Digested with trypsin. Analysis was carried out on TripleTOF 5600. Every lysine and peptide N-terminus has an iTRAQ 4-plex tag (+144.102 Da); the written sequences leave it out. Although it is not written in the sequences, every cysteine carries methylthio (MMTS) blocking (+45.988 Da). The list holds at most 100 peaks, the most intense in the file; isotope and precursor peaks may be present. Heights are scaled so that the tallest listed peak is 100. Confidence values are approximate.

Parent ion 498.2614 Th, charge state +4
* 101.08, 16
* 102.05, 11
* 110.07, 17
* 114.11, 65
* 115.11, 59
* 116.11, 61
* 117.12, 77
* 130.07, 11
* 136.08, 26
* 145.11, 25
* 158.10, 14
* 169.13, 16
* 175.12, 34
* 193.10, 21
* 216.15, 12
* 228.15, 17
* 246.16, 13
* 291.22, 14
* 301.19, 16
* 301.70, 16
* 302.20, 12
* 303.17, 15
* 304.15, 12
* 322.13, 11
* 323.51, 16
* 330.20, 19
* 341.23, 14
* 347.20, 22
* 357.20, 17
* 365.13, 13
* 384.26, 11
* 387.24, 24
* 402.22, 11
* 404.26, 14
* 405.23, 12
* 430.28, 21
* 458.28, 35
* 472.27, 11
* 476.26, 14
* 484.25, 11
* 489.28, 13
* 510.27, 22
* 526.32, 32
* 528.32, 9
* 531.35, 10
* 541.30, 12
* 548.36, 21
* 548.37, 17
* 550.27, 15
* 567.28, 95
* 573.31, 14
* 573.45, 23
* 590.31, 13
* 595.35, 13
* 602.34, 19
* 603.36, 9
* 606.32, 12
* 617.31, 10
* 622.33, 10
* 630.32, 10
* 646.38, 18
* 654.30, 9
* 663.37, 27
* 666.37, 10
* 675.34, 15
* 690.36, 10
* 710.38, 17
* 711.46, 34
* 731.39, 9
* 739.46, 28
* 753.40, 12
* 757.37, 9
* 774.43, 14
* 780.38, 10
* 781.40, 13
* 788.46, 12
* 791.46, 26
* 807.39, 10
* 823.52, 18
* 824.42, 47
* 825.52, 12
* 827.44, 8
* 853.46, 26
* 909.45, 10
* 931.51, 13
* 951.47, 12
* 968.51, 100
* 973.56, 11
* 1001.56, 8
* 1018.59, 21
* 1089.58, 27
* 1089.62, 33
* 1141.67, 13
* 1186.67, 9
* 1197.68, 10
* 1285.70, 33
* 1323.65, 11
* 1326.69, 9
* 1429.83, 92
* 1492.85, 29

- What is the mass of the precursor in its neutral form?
  Computed: 1989.016 Da. Method: (m/z − 1.00728) × 4.

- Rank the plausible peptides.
  AGGKHNDLENVGYTAR (confidence 99%)

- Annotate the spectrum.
  968.51: b7, 567.28: y5, 117.12: reporter ion, 114.11: reporter ion, 116.11: reporter ion, 115.11: reporter ion, 175.12: y1, 739.46: b5, 136.08: immonium Y, 145.11: intact tag, 510.27: y4, 347.20: y3, 330.20: b3, 228.15: y2-H2O, 110.07: immonium H, 323.51: b7 3+, 301.70: b4 2+, 550.27: y5-NH3, 573.31: y14 3+, 541.30: b8 2+, 951.47: b7-NH3, 302.20: b4 2+ iso1, 666.37: y6, 909.45: y8

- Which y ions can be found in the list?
  y1, y3, y4, y5, y6, y8 and y14.

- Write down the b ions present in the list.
  b3, b4, b5, b7 and b8.

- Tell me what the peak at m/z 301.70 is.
  The signal at m/z 301.70 is annotated b4 2+: the first 4 residues (AGGK), charge 2+.

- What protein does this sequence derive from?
  Alanine--tRNA ligase (alaS, A0A2W1KHL8), residues 69 to 84.